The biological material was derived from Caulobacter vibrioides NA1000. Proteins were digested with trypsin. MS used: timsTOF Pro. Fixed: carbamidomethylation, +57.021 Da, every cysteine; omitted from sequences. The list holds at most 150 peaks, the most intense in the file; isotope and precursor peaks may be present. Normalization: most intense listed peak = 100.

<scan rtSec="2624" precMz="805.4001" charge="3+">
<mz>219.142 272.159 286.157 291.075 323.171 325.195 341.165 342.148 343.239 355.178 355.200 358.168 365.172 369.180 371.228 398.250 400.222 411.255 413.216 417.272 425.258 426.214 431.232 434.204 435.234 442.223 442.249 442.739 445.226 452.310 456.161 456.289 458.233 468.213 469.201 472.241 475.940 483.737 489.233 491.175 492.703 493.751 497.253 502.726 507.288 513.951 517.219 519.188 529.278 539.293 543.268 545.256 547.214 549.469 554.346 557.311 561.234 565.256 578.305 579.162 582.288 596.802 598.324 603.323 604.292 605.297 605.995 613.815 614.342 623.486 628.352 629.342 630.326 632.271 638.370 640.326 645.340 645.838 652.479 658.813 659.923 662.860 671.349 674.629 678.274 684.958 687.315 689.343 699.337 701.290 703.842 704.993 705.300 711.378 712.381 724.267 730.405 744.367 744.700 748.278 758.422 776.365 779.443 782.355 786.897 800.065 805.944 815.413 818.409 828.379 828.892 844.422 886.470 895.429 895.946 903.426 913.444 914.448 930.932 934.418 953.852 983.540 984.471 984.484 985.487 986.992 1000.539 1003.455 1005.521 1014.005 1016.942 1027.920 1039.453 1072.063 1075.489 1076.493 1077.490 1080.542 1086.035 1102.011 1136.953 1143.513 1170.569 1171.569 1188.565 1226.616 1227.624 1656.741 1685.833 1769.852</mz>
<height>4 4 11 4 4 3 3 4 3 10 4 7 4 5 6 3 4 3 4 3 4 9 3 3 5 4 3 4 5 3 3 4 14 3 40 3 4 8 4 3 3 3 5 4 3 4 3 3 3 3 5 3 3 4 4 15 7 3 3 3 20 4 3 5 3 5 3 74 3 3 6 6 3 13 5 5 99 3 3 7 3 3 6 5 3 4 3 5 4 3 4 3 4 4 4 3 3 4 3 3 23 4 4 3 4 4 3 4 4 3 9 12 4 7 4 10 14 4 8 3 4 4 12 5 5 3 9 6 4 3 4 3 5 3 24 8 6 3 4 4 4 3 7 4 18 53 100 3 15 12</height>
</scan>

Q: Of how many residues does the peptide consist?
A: A total of 21 residues.

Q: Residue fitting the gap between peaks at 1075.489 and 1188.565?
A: For a gap of 113.076, the match is leucine or isoleucine (L/I), with residue mass 113.084.

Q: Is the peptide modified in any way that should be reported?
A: The answer is no.

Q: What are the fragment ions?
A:
| m/z | ion |
|---|---|
| 645.340 | y5 |
| 323.171 | y5++ |
| 758.422 | y6 +L |
| 886.470 | y7 +Q |
| 1000.539 | y8 +N |
| 1226.616 | y10 +PE |
| 613.815 | y10++ |
| 1685.833 | y14 |
| 286.157 | b2 +VW |
| 557.311 | b5 +SAL |
| 628.352 | b6 +A |
| 844.422 | b8 +TD |
| 1075.489 | b10 +CA |
| 1188.565 | b11 +L |
| 1656.741 | b15 |
| 1769.852 | b16 +L |
| 400.222 | y3-NH3 |
| 435.234 | y7-NH3++ |
| 605.297 | y10-NH3++ |
| 355.178 | b3-H2O |
| 426.214 | b4-H2O |
| 539.293 | b5-H2O |
| 711.378 | b7-H2O |
| 1170.569 | b11-H2O |
| 272.159 | internal SAL |
| 469.201 | internal PENQ |
| 582.288 | internal PENQL |
| 1076.493 | b10 isotope |
| 1077.490 | b10 2nd isotope |
| 1171.569 | b11-H2O isotope |

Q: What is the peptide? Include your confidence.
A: VWSALATDCALPENQLPMELR
Probability correct: 99%

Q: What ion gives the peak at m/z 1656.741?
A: That peak, m/z 1656.741, is b15: the first 15 residues (VWSALATDCALPENQ), charge 1+.